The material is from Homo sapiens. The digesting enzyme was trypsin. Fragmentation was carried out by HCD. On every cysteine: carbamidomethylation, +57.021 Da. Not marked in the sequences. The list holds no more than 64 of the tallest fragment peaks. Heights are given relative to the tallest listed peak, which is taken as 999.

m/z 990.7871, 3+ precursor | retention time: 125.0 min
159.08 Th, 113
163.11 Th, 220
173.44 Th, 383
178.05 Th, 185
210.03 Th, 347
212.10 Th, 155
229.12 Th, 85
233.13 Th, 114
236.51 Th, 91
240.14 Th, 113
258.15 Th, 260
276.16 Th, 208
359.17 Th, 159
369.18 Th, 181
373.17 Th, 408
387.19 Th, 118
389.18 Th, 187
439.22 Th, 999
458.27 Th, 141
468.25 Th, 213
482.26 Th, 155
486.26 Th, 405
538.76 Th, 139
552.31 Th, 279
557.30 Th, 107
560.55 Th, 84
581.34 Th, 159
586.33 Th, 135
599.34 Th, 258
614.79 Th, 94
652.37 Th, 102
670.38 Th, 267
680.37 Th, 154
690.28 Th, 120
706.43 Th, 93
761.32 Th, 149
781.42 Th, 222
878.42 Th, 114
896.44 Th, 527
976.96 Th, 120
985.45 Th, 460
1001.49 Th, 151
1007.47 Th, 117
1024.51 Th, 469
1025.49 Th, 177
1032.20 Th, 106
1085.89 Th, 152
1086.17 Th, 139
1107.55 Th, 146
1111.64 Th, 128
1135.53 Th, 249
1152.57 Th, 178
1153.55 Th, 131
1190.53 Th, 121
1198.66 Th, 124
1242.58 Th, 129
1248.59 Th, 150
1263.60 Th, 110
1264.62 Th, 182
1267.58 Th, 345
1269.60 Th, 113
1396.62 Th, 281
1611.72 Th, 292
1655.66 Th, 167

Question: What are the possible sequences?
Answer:
* SAVDILATDDPNFSQEDQQDTQIYEK [confident]

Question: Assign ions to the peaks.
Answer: 439.22 is y3 | 896.44 is y7 | 1024.51 is y8 | 985.45 is y16²⁺ | 373.17 is b4 | 486.26 is b5 | 1267.58 is y10 | 1611.72 is y13 | 1396.62 is y11 | 552.31 is y4 | 670.38 is b7 | 258.15 is b3 | 599.34 is b6 | 1135.53 is y9-NH3 | 781.42 is y6 | 468.25 is b5-H2O | 276.16 is y2 | 1152.57 is y9 | 359.17 is PNF internal | 581.34 is b6-H2O | 212.10 is PN internal | 680.37 is y5 | 1001.49 is b10 | 458.27 is a5 | 1007.47 is y8-NH3 | 878.42 is y7-H2O | 159.08 is b2 | 240.14 is b3-H2O | 652.37 is b7-H2O | 229.12 is DI internal

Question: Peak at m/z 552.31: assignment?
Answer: What appears at m/z 552.31 is y4, namely the last 4 residues (IYEK), charge 1+.